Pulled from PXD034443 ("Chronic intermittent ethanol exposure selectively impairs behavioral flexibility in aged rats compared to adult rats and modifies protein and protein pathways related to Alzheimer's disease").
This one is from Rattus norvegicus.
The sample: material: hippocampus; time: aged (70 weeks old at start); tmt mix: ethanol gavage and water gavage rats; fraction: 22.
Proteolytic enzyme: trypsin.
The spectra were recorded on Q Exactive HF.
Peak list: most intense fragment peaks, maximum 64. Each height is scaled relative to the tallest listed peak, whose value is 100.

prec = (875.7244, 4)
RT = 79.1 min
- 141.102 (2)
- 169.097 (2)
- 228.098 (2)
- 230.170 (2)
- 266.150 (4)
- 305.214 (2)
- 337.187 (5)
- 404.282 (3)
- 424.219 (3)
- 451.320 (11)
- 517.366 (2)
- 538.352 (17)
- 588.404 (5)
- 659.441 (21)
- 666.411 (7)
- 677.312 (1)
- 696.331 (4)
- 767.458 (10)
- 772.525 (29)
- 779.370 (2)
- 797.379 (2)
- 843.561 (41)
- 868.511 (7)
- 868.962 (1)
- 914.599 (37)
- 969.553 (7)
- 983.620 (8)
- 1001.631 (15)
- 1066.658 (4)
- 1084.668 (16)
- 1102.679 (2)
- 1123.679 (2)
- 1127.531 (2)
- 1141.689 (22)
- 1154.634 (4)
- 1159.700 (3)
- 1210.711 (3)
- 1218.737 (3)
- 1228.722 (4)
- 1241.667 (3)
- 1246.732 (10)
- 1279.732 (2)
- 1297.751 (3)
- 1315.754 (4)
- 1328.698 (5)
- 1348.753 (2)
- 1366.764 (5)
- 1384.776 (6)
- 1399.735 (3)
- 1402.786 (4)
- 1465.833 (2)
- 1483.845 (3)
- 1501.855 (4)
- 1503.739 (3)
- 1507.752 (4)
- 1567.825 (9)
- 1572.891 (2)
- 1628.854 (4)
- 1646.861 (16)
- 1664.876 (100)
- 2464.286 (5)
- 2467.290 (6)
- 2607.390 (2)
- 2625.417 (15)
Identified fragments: y14+ (1664.876) | b6+ (843.561) | b7+ (914.599) | b5+ (772.525) | b10-H2O+ (1141.689) | b4+ (659.441) | y2+ (538.352) | b9-H2O+ (1084.668) | y14-H2O+ (1646.861) | b8+ (1001.631) | y1+ (451.320) | b11+ (1246.732) | y4+ (767.458) | y13+ (1567.825) | b8-H2O+ (983.620) | y3+ (666.411) | y5+ (868.511) | y6+ (969.553) | y10+ (1328.698) | internal APPA (337.187) | b3+ (588.404) | b14-H2O+ (1501.855) | b13-H2O+ (1402.786) | b12-H2O+ (1315.754) | internal APP (266.150) | y8+ (1154.634) | b11-H2O+ (1228.722) | y9+ (1241.667) | b1+ (404.282) | y11+ (1399.735) | internal PPAAS (424.219) | b10+ (1159.700) | a11+ (1218.737) | b2+ (517.366) | b9+ (1102.679) | internal AP (169.097) | cleaved tag (305.214) | internal AP-CO (141.102) | b15-H2O+ (1572.891)
Suggested sequence: [TMTpro]-VLAALAASTGSSSVASSAPPAASSGQTTTQSK[TMTpro] 99%
Modified residues: a TMTpro tag on the N-terminus and a TMTpro tag on K32
Molecular formula: C135[13C]14H253N37[15N]4O54
Precursor mass error: +0.6 ppm
Backbone bonds with an ion: 23 of 31
From protein: E3 ubiquitin-protein ligase UBR4 (Ubr4, Q2TL32)
Position in protein: 3344-3375
Species: Rattus norvegicus
Measured neutral mass: 3498.868 Da
Order not shown by the fragments: S12-A18, P20-A21, G25-Q26